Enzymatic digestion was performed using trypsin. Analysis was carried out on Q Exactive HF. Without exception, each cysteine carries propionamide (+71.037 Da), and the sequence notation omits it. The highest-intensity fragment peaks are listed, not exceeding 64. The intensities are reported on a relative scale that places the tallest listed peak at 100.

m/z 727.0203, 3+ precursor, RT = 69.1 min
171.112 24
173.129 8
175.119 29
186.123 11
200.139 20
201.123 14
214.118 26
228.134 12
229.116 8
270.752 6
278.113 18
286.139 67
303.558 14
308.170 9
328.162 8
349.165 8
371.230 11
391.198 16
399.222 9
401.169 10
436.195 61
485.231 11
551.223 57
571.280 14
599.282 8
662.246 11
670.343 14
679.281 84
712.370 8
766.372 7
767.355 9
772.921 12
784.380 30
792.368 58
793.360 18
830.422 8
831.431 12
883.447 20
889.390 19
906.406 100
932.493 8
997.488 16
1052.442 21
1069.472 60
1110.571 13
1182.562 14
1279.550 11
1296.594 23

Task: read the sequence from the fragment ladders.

The precursor at m/z 727.0203 with charge 3+ has a neutral mass of 2178.039 Da.

y series, reading in from the C-terminus, initial value water plus a proton (19.018):
y1 175.119: +156.101 = R
y2 349.165: +174.046 = C(+71.04)
y3 436.195: +87.030 = S
y4 551.223: +115.028 = D
y5 679.281: +128.058 = Q
y6 792.368: +113.087 = L/I
y7 906.406: +114.038 = N
y8 1069.472: +163.066 = Y
y9 1182.562: +113.090 = L/I
y10 1296.594: +114.032 = N
Taking the last y ion from MH+ leaves 882.45 = unidentified residues

b ladder (N-terminus first), start = proton (1.007):
b2 171.112: +170.105 = a gap, perhaps A + V, or G + L/I
b3 286.139: +115.027 = D
b4 399.222: +113.083 = L/I
b6 571.280: +172.058 = a gap, perhaps D + G
b7 670.343: +99.063 = V
b8 784.380: +114.037 = N
b9 883.447: +99.067 = V
b10 997.488: +114.041 = N
b11 1110.571: +113.083 = L/I

From these steps alone: [170.105]DL[172.058]VNVNLYNLQDSCR. Read L as L or I.

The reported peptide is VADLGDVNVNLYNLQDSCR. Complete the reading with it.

VA weighs 170.106, for the gap of 170.105.
GD weighs 172.048, for the gap of 172.058.
Total: 2178.038 Da calculated, 2178.039 Da from the precursor.

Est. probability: 99%
Peak identities: 906.406 y7, 679.281 y5, 286.139 b3, 436.195 y3, 1069.472 y8, 792.368 y6, 551.223 y4, 784.380 b8, 175.119 y1, 214.118 VN internal, 171.112 b2, 1296.594 y10, 1052.442 y8-NH3, 200.139 NL-CO internal, 883.447 b9, 889.390 y7-NH3, 278.113 YN internal, 391.198 NLY internal, 997.488 b10, 670.343 b7, 1182.562 y9, 571.280 b6, 201.123 DL-CO internal, 1110.571 b11, 228.134 NL internal, 662.246 y5-NH3, 186.123 VN-CO internal, 371.230 a4, 401.169 DLGD internal, 399.222 b4, 767.355 b8-NH3, 349.165 y2, 229.116 DL internal, 328.162 NVN internal, 766.372 b8-H2O